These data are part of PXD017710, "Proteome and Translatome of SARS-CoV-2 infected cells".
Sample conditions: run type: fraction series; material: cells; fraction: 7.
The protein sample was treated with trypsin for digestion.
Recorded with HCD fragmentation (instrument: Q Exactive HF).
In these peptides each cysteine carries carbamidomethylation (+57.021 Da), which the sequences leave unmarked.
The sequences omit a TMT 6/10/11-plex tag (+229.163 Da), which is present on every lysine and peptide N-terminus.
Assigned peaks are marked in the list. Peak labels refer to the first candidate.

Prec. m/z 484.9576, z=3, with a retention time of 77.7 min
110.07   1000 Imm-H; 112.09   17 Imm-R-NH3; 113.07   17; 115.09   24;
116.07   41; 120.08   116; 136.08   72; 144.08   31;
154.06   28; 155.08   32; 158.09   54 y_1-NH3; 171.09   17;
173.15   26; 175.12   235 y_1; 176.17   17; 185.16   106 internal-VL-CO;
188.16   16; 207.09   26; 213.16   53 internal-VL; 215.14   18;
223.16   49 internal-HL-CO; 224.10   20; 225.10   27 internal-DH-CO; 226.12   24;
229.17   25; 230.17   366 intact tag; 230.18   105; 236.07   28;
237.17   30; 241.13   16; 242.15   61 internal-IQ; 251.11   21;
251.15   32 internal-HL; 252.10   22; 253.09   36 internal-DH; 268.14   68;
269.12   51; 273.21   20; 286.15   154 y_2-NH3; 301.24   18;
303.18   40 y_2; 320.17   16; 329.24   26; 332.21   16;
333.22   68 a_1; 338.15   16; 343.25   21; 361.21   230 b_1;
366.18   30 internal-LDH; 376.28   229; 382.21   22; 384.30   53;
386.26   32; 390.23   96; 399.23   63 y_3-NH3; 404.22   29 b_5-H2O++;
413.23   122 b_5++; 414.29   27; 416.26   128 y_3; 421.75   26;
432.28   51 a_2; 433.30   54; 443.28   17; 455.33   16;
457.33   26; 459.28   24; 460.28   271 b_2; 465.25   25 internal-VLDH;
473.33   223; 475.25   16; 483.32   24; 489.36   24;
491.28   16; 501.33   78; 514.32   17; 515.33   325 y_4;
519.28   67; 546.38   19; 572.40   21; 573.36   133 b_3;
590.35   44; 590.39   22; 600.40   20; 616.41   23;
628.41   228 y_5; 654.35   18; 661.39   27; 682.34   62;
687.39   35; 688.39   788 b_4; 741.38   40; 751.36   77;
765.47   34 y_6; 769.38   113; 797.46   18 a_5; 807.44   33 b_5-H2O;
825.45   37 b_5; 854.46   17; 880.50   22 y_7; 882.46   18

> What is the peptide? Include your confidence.
MVLDHLVIQR (prob. 99%)

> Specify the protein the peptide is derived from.
Chromodomain-helicase-DNA-binding protein 1 (CHD1, O14646), residues 930 to 939; number of other genes with the same peptide: 1.

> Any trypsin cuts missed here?
No, none.